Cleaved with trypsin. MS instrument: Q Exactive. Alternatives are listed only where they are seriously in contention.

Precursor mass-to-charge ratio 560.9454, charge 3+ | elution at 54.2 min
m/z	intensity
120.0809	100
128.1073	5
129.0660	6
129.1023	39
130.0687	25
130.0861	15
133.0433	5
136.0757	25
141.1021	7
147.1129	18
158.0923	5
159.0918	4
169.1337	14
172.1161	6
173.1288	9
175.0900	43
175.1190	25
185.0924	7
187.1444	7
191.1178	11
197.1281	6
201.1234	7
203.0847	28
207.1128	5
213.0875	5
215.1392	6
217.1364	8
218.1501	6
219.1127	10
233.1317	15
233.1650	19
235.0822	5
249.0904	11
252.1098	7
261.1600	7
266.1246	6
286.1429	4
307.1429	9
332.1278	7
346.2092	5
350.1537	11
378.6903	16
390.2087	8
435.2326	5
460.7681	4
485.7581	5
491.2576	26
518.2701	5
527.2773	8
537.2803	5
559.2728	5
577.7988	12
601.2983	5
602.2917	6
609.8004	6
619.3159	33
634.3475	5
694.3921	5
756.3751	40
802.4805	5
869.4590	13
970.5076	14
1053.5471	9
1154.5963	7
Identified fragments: 120.0809: Imm-F, 175.0900: a2, 756.3751: y7, 619.3159: y6, 203.0847: b2, 491.2576: y5, 175.1190: y1, 233.1650: int FL-CO, 378.6903: y7++, 970.5076: y9, 869.4590: y8, 577.7988: y11-CH4SO++, 350.1537: b3, 191.1178: int AF-CO, 249.0904: int TM[Oxidation], 219.1127: int AF, 1053.5471: y10-CH4SO, 527.2773: y10-CH4SO++, 187.1444: int LT-CO, 1154.5963: y11-CH4SO, 261.1600: int FL, 602.2917: y6-NH3, 215.1392: int LT, 197.1281: int LT-H2O, 266.1246: int HQ, 609.8004: y11++, 559.2728: y10++, 158.0923: y1-NH3, 435.2326: y8++, 485.7581: y9++
Top candidate: MAFLTM[Oxidation]TLHQGGTTR
Reliability: 99%
Modifications: oxidation on M6
Error: +1.2 ppm
Backbone bonds with an ion: 10 of 14
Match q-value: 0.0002
Residues whose order the peaks leave open: M1-A2, G11-T14